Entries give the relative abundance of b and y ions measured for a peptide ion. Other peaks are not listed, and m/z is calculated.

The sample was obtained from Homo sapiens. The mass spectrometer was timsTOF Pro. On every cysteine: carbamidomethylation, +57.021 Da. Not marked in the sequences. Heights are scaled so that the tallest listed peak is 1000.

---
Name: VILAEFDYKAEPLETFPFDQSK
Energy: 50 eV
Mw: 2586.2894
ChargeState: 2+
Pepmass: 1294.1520
productMz: [362.203, 397.281, 526.324, 721.352, 868.420, 1079.577, 1308.647, 1636.822]
ab: [473, 909, 1000, 436, 236, 455, 691, 182]
label: ["y3", "b4", "b5", "y6", "y7", "b9", "y11", "y14"]

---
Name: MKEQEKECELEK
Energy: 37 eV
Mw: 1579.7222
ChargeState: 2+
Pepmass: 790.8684
productMz: [389.185, 389.239, 517.244, 518.282, 646.286, 678.313, 807.355, 935.450, 1192.497, 1321.594]
ab: [479, 685, 1000, 781, 274, 726, 534, 343, 151, 137]
label: ["b3", "y3", "b4", "y4", "b5", "y5", "y6", "y7", "b9", "y10"]

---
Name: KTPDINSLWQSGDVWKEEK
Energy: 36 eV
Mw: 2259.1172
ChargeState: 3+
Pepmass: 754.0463
productMz: [230.150, 276.155, 327.203, 360.190, 378.698, 405.198, 409.724, 442.230, 495.748, 528.280, 533.293, 539.264, 555.314, 592.309, 603.293, 669.357, 696.333, 719.372, 721.849, 752.875, 756.389, 818.441, 853.413, 869.473, 909.955, 933.468, 967.468, 990.489, 992.992, 1015.995, 1055.552, 1057.513, 1066.518, 1077.521, 1183.611, 1205.580, 1391.659, 1591.775]
ab: [392, 193, 327, 351, 374, 398, 292, 234, 292, 287, 1000, 363, 433, 135, 251, 205, 345, 415, 211, 655, 316, 421, 58, 585, 292, 199, 287, 351, 257, 597, 357, 298, 193, 298, 181, 205, 158, 129]
label: ["b2", "y2", "b3", "y5(2+)", "b7(2+)", "y3", "y6(2+)", "b4", "y8(2+)", "b9(2+)", "y4", "y9(2+)", "b5", "b10(2+)", "y10(2+)", "b6", "y11(2+)", "y5", "b13(2+)", "y12(2+)", "b7", "y6", "y14(2+)", "b8", "y15(2+)", "y7", "y16(2+)", "y8", "b17(2+)", "y17(2+)", "b9", "b18(2+)", "y18(2+)", "y9", "b10", "y10", "y11", "y13"]

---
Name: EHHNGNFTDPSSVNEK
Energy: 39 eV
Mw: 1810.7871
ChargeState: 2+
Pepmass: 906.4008
productMz: [276.155, 518.211, 575.232, 576.299, 760.384, 875.411, 1052.418, 1422.603, 1545.693]
ab: [556, 867, 289, 933, 711, 1000, 867, 600, 467]
label: ["y2", "b4", "b5", "y5", "y7", "y8", "b9", "b13", "y14"]

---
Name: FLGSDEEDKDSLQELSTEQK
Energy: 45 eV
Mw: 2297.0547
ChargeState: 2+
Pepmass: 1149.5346
productMz: [261.160, 592.294, 649.283, 705.378, 962.479, 1405.717]
ab: [452, 178, 534, 1000, 164, 301]
label: ["b2", "y5", "b6", "y6", "y8", "y12"]

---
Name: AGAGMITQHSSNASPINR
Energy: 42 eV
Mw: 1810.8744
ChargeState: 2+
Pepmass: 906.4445
productMz: [257.124, 289.162, 388.165, 499.299, 501.249, 586.331, 602.297, 657.368, 730.355, 771.411, 858.443, 867.414, 945.475, 1082.534, 1155.521, 1210.592, 1311.640, 1313.590, 1424.724]
ab: [447, 941, 647, 1000, 118, 812, 118, 635, 459, 235, 247, 447, 447, 577, 271, 471, 341, 129, 165]
label: ["b4", "y2", "b5", "y4", "b6", "y5", "b7", "y6", "b8", "y7", "y8", "b9", "y9", "y10", "b12", "y11", "y12", "b14", "y13"]